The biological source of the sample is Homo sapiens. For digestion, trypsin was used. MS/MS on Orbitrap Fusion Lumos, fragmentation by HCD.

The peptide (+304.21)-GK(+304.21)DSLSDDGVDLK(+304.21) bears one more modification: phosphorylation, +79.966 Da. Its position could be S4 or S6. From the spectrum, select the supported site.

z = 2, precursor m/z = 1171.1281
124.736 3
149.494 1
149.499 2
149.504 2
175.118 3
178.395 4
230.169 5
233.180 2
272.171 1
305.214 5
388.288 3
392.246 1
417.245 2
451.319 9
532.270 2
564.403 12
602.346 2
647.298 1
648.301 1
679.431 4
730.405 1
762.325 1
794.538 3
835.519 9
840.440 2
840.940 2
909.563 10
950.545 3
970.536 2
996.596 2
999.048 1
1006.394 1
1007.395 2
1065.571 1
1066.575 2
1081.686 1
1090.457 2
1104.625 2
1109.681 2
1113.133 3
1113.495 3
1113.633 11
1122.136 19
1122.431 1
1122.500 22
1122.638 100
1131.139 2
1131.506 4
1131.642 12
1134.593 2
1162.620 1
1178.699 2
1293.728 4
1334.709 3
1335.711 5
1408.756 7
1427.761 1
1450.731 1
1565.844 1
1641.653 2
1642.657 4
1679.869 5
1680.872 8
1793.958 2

The modification must be on S6, not on S4, to fit b4 at 996.596 and b5 at 1109.681. The location is S6: (+304.21)-GK(+304.21)DSLS(+79.97)DDGVDLK(+304.21).

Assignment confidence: 99%
Peak identities: 305.21 [whole tag] | 451.32 [y1] | 564.40 [y2] | 679.43 [y3] | 794.54 [b2] | 835.52 [y5] | 840.44 [b11-H3PO4++] | 840.94 [b11-H3PO4++ M+1] | 909.56 [b3] | 950.55 [y6] | 996.60 [b4] | 1065.57 [y7] | 1066.58 [y7 M+1] | 1081.69 [a5] | 1109.68 [b5] | 1122.14 [parent-H3PO4++] | 1134.59 [y8-H3PO4] | 1162.62 [parent-NH3++] | 1178.70 [b6-H3PO4] | 1293.73 [b7-H3PO4] | 1334.71 [y10-H3PO4] | 1335.71 [y10-H3PO4 M+1] | 1408.76 [b8-H3PO4] | 1679.87 [b11-H3PO4] | 1680.87 [b11-H3PO4 M+1]